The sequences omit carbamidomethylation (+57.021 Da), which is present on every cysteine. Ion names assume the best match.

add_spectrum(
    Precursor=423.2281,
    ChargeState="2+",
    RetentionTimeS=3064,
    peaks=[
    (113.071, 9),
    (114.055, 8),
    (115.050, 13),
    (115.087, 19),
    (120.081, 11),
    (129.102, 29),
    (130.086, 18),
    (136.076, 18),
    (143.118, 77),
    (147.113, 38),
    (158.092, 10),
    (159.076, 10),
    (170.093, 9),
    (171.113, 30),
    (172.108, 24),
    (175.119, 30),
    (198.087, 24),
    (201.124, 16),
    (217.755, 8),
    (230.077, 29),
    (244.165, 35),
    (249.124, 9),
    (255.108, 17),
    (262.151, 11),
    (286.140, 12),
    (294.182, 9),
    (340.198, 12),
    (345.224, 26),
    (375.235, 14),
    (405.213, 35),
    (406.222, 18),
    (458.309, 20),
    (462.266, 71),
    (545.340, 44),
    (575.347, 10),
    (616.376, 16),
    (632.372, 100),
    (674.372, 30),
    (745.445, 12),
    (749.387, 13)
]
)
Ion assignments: 175.119 y1 +R, 345.224 y3 +GL, 458.309 y4 +L, 545.340 y5 +S, 616.376 y6 +A, 115.050 b2 +GG, 230.077 b3 +D, 158.092 y1-NH3
Candidate: GGDASLGLR [99%]
Modifications: none | Calculated monoisotopic mass: 844.4403 Da | Precursor error: +1.6 ppm | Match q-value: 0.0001 | Source protein: Carnosine synthase 1 (CARNS1, A5YM72) | Location: 121-129 | Observed mass: 844.442 Da

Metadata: The specimen is from Homo sapiens. The sample: material: brain tissue; clinical group: control. Enzyme used for proteolysis: trypsin. MS instrument: Q Exactive HF | fragmentation: HCD.